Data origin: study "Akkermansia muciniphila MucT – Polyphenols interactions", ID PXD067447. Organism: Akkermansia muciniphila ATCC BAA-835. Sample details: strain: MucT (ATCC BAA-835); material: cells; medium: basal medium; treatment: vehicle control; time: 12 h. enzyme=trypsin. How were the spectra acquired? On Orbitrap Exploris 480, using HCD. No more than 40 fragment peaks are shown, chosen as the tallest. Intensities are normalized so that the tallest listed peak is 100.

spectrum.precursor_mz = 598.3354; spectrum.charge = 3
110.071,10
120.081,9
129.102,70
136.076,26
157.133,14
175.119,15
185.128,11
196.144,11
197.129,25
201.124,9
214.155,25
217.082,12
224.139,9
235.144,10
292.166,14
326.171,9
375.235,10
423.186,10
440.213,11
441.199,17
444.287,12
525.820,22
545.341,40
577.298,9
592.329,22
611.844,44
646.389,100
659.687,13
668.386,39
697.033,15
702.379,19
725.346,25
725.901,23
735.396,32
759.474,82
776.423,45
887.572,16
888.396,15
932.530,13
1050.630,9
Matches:
  QLTDIGDYKITGLSIR (firm)
PTMs: none; Chemical formula: C79H133N21O26; Monoisotopic mass: 1791.9731 Da; Backbone bonds with an ion: 11 of 15; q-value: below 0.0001; Species: Akkermansia muciniphila; Precursor neutral mass: 1791.984 Da
Annotated peaks: 175.12 is y1; 375.24 is y3; 545.34 is y5; 646.39 is y6; 759.47 is y7; 887.57 is y8; 444.29 is y8^2; 1050.63 is y9; 525.82 is y9^2; 611.84 is y11^2; 668.39 is y12^2; 725.90 is y13^2; 776.42 is y14^2; 224.14 is b2-18; 326.17 is b3-17; 440.21 is b4-18; 441.20 is b4-17; 725.35 is b7-18; 214.16 is a2; 592.33 is p-18^3; 201.12 is int. LS; 217.08 is int. TD; 292.17 is int. YK; 136.08 is imm. Y